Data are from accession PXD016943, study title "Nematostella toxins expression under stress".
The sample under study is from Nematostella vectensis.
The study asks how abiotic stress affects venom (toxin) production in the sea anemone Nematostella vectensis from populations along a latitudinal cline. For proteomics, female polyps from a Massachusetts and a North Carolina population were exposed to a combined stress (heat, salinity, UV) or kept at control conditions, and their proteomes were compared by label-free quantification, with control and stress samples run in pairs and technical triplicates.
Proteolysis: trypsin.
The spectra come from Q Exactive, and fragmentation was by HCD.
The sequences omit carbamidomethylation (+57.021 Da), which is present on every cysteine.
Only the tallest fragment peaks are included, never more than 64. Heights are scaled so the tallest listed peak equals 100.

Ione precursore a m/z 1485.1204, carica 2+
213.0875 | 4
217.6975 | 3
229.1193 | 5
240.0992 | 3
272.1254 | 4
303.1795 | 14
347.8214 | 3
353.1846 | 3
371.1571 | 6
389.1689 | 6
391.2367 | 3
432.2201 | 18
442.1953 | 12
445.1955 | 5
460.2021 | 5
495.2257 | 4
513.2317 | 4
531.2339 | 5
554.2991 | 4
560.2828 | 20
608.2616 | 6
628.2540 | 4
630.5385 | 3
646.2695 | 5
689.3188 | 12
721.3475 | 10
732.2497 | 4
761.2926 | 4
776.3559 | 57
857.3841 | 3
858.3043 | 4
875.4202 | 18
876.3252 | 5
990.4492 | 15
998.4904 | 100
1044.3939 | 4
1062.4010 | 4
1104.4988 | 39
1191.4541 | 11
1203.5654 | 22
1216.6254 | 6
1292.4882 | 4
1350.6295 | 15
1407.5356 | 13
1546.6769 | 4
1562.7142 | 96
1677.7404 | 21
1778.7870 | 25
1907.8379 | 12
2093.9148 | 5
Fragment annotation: 303.1795 y2, 432.2201 y3, 560.2828 y4, 689.3188 y5, 776.3559 y6, 875.4202 y7, 990.4492 y8, 1104.4988 y9, 1203.5654 y10, 1350.6295 y11, 1562.7142 y13, 1677.7404 y14, 1778.7870 y15, 1907.8379 y16, 2093.9148 y17, 389.1689 b4, 460.2021 b5, 531.2339 b6, 646.2695 b7, 761.2926 b8, 876.3252 b9, 1062.4010 b10, 1191.4541 b11, 1292.4882 b12, 1407.5356 b13, 371.1571 b4-H2O, 442.1953 b5-H2O, 513.2317 b6-H2O, 628.2540 b7-H2O, 858.3043 b9-H2O, 1044.3939 b10-H2O, 213.0875 internal DP, 272.1254 internal EAA
Peptide candidates:
1. ASTEAADDDWETDPDFVNDVSEQEQR: 0.99
Molecular formula: C122H177N33O54
Precursor mass error: +4.8 ppm
Protein match: SH3 domain-containing protein (NEMVEDRAFT_v1g79346, A7RF47)
Location: 10-35
Organism: Nematostella vectensis